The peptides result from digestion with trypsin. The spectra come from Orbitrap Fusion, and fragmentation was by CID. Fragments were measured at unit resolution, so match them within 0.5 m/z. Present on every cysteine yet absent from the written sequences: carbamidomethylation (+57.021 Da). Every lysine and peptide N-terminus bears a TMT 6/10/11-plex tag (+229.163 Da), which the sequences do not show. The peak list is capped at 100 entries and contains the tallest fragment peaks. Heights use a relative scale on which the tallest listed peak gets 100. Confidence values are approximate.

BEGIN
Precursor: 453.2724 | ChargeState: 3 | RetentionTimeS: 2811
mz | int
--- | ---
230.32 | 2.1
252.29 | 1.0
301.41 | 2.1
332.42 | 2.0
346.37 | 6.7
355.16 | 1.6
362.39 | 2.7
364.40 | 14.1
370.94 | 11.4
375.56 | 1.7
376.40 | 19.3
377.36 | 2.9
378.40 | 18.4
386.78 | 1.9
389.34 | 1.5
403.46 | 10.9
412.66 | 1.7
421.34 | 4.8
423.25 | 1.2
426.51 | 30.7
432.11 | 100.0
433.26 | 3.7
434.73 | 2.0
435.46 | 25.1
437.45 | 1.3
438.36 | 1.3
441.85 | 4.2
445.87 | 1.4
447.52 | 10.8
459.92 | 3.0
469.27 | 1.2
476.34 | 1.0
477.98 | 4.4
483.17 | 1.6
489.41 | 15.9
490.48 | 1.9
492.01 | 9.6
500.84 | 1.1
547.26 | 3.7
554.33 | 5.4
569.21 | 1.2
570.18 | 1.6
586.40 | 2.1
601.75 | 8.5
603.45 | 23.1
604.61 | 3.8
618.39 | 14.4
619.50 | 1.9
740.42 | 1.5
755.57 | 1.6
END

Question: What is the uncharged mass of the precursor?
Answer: By the relation M = (m/z − 1.00728) × 3, M is 1356.795 Da.

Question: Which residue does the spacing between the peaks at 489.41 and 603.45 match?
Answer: Peak-to-peak difference 114.04; matches asparagine (N), residue mass 114.04.

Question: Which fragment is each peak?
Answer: y1 376.40 | y2 489.41 | y3 603.45 | y4(2+) 370.94 | y6(2+) 441.85 | b3 547.26 | b4 618.39 | b5(2+) 378.40 | b6(2+) 435.46 | b7(2+) 492.01 | y3-NH3 586.40 | b6-H2O(2+) 426.51 | prec-H2O(3+) 447.52 | y1 isotope 377.36 | y2 isotope 490.48 | y3 isotope 604.61 | b4 isotope 619.50

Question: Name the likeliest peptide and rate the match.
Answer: VM[Oxidation]AAHNIK (0.99)